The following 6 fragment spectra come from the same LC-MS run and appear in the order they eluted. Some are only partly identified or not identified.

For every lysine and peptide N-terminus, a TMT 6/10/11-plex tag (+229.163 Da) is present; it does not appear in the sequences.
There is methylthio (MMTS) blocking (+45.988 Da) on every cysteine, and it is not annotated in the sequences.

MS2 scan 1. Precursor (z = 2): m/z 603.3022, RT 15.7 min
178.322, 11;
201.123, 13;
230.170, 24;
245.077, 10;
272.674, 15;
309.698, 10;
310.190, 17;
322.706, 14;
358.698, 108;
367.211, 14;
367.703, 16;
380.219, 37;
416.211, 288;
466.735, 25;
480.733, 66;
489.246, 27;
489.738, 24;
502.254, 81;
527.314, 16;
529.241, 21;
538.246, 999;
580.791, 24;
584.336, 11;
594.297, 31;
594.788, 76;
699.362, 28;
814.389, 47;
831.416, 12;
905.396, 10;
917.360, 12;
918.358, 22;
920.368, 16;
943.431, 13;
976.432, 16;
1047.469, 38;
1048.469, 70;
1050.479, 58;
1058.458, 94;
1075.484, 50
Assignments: nothing assigned
Peptide call: not identified

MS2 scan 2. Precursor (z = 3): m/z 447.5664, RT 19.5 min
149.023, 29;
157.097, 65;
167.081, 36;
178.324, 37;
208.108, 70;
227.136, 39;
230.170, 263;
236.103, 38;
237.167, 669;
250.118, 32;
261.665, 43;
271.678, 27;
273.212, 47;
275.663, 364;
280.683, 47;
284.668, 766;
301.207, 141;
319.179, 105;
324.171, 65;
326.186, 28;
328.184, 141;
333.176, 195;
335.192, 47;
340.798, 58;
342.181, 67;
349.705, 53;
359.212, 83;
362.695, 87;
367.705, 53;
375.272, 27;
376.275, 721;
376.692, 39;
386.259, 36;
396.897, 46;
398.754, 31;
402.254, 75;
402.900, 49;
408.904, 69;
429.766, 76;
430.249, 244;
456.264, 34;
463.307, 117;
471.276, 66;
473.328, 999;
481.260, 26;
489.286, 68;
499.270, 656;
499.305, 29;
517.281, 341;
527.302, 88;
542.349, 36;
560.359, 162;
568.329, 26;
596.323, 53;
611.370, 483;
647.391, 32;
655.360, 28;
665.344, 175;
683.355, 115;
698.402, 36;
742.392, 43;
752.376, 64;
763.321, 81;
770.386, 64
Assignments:
* 376.275 = y1+ +K
* 463.307 = y2+ +S
* 560.359 = y3+ +P
* 280.683 = y3++
* 647.391 = y4+ +S
* 359.212 = b1+ +E
* 456.264 = b2+ +P
* 527.302 = b3+ +A
* 542.349 = y3-H2O+
* 271.678 = y3-H2O++
* 596.323 = b4-H3PO4+
* 683.355 = b5-H3PO4+
* 763.321 = b5-H2O+
* 499.305 = a3+
* 230.170 = intact tag
Peptide call: EPAS[Phospho]SPSK
P(correct): 90%
Next best: EPASS[Phospho]PSK 5%
Localization is not certain.

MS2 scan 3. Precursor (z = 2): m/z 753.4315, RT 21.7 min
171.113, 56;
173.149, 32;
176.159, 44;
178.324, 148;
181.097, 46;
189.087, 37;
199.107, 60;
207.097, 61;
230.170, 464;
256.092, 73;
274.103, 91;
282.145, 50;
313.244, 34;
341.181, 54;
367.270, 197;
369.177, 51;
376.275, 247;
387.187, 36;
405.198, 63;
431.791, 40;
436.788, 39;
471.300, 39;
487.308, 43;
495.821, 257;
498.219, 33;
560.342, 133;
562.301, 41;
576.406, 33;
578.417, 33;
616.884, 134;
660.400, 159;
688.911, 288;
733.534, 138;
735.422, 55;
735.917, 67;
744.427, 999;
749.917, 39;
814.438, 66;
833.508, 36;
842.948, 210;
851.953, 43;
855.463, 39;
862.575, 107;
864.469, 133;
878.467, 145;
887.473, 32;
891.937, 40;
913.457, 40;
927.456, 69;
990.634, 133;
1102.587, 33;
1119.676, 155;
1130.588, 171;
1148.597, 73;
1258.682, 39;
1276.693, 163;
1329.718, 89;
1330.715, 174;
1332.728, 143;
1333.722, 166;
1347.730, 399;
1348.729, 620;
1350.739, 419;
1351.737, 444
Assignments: nothing assigned
Peptide call: no confident match

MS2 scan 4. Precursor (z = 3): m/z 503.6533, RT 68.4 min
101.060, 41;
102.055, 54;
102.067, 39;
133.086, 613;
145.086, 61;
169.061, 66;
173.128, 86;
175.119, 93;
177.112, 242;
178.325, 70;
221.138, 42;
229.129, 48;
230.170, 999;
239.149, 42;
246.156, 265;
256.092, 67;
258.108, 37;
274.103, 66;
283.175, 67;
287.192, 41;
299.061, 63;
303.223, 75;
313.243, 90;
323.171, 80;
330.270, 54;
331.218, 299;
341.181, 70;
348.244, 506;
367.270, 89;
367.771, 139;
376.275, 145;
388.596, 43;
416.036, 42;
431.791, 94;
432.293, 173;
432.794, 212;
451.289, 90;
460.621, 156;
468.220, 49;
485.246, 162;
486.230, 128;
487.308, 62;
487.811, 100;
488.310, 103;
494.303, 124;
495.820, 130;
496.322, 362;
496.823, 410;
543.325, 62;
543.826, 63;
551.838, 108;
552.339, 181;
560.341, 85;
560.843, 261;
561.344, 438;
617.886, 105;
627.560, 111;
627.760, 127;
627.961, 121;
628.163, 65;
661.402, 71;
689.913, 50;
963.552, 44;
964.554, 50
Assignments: nothing assigned
Peptide call: no reliable match

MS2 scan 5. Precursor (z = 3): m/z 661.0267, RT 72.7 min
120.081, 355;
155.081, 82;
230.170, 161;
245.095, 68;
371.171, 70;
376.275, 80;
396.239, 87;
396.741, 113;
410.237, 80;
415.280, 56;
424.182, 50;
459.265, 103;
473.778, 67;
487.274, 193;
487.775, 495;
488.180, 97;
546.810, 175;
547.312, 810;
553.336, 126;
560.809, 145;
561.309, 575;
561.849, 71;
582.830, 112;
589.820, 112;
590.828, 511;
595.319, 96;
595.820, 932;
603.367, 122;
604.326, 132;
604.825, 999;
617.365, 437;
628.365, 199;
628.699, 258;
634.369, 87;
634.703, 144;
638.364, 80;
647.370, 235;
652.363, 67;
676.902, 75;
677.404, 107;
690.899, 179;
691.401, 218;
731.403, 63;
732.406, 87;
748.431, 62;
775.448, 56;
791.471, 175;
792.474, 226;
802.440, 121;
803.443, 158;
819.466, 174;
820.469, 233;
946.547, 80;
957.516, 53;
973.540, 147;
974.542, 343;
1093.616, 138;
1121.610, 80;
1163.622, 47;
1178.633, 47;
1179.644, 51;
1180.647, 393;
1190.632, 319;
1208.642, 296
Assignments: nothing assigned
Peptide call: no peptide assigned

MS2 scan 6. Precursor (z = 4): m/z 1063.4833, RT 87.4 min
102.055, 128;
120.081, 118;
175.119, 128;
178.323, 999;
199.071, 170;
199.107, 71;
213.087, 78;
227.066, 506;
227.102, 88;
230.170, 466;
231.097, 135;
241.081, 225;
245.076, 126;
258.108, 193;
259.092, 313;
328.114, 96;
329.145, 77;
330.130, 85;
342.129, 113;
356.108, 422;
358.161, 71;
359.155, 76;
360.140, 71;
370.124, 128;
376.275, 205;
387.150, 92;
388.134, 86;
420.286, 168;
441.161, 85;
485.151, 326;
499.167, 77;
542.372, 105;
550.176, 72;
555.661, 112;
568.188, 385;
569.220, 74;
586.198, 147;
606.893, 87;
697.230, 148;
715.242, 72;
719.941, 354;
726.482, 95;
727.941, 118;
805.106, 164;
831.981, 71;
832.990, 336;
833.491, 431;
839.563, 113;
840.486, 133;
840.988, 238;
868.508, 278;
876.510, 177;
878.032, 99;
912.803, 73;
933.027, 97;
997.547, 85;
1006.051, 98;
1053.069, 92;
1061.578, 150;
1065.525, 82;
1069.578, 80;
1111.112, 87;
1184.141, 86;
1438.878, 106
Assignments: nothing assigned
Peptide call: not identified

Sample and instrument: Sample source (organism): Mus musculus. Sample conditions: strain: C57BL/6J; material: quadriceps muscle; extract: TiO2 phosphopeptide enrichment (acetyl-lysine flow-through); sex: female; mixed groups: young, aged, aged + Corylin, pooled reference. The protease used was trypsin. Note that the instrument was Orbitrap Fusion Lumos.